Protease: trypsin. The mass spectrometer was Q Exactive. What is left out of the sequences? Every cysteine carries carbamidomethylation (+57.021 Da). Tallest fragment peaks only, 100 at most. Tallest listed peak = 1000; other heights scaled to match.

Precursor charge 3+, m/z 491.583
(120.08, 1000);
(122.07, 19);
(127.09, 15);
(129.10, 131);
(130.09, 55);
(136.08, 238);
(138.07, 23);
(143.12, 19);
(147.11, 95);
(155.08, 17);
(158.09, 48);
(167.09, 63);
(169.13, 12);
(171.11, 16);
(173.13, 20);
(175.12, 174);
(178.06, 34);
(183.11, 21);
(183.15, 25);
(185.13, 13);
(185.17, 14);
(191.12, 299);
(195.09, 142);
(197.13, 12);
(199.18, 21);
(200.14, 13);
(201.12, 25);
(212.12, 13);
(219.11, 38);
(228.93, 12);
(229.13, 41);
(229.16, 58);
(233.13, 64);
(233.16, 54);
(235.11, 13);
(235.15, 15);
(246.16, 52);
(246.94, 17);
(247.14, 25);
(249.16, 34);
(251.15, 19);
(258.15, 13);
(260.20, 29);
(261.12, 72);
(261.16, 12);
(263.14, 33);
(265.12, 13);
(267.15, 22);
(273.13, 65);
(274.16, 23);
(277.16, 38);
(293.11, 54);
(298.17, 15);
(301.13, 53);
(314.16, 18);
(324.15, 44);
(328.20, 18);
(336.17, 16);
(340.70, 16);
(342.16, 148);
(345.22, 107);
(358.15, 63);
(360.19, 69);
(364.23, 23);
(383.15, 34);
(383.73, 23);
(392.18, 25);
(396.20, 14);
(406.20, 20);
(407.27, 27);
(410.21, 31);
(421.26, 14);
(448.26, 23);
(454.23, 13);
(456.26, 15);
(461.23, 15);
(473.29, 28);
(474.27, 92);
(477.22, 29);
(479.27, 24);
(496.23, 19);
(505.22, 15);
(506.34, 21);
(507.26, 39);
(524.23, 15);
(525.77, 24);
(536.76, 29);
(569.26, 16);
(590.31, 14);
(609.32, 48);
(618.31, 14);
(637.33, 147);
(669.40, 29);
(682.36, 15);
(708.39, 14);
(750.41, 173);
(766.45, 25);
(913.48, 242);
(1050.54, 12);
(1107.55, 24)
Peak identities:
| m/z | ion |
|---|---|
| 175.12 | y1 +R |
| 246.16 | y2 +A |
| 345.22 | y3 +V |
| 474.27 | y4 +E |
| 637.33 | y5 +Y |
| 750.41 | y6 +L |
| 913.48 | y7 +Y |
| 1050.54 | y8 +H |
| 525.77 | y8++ |
| 1107.55 | y9 +G |
| 219.11 | b2 +AF |
| 158.09 | y1-NH3 |
| 229.13 | y2-NH3 |
| 328.20 | y3-NH3 |
| 456.26 | y4-H2O |
| 191.12 | a2 |
| 143.12 | VA-CO internal |
| 167.09 | GH-CO internal |
| 171.11 | VA internal |
| 195.09 | GH internal |
| 249.16 | YL-CO internal |
| 265.12 | YE-CO internal |
| 273.13 | HY-CO internal |
| 277.16 | YL internal |
| 293.11 | YE internal |
| 301.13 | HY internal |
| 342.16 | FGH internal |
| 358.15 | GHY internal |
| 392.18 | YEV internal |
| 505.22 | FGHY internal |
| 569.26 | YLYE internal |
| 120.08 | imm(F) |
| 136.08 | imm(Y) |
Possible peptides: {"AFFGHYLYEVAR": "very strong"}
Share of listed intensity explained: 66% | Bond coverage: 10 of 11 | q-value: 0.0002 | Order not shown by the fragments: A1-F2
Probably mixed in: IIHGMGVPYVFIK/3 at m/z 491.95, with y1 147.11, y2 260.20, b3 364.23, y3 407.27, b4 421.26, b6 609.32, y5 669.40, b7 708.39, y6 766.45